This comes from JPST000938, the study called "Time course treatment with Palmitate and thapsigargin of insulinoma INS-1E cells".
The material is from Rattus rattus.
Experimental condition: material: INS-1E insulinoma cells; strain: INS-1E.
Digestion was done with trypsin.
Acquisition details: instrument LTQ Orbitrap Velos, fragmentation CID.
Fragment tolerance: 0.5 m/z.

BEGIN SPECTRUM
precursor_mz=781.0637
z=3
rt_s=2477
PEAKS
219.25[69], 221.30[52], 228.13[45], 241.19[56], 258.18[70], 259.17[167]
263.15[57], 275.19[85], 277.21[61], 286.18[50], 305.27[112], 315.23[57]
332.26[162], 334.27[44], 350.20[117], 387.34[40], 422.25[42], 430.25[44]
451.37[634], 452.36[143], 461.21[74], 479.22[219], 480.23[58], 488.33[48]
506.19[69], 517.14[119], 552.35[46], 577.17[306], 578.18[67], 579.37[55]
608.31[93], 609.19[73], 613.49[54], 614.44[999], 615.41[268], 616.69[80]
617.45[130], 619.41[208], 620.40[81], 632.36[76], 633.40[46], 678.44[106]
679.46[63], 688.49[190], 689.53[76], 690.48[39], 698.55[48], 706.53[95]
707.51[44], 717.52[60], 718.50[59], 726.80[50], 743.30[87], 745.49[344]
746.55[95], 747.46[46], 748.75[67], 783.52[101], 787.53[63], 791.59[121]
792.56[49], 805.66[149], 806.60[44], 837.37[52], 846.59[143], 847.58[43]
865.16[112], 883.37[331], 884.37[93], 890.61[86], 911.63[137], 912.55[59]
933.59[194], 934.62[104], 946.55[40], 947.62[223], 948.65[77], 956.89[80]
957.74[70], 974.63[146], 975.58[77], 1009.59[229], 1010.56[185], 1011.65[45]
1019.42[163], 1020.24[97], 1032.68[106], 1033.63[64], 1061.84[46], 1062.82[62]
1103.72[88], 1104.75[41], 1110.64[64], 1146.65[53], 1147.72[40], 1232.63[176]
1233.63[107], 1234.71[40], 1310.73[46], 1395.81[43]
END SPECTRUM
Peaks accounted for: 315.23 is y(2), 430.25 is y(3), 577.17 is y(4), 1009.59 is y(5), 619.41 is b(4), 706.53 is b(5), 805.66 is b(6), 933.59 is b(7), 1032.68 is b(8), 517.14 is b(8) 2+, 1146.65 is b(9), 617.45 is b(10) 2+, 883.37 is b(12) 2+, 479.22 is y(4)-H3PO4, 1310.73 is y(9)-H3PO4, 488.33 is b(3)-H2O, 688.49 is b(5)-H2O, 787.53 is b(6)-H2O, 947.62 is b(13)-H2O 2+, 334.27 is a(1), 678.44 is a(5), 480.23 is y(4)-H3PO4 M+1, 578.18 is y(4) M+1, 620.40 is b(4) M+1, 689.53 is b(5)-H2O M+1, 707.51 is b(5) M+1, 806.60 is b(6) M+1, 934.62 is b(7) M+1, 1033.63 is b(8) M+1, 1147.72 is b(9) M+1
Top candidate: (+304.21)-GGSISVQVNSVK(+304.21)FDS(+79.97)E (prob. 95%)
Molecular formula: C84[13C]14H162N25[15N]2O36P | Precursor error: -5.6 ppm | Bonds covered: 11 of 15 | From protein: Nucleolar and coiled-body phosphoprotein 1 (Nolc1, P41777) | Position in protein: 689-704 | Neutral mass: 2340.169 Da | Stretches of unproven order: G1-I4, S15-E16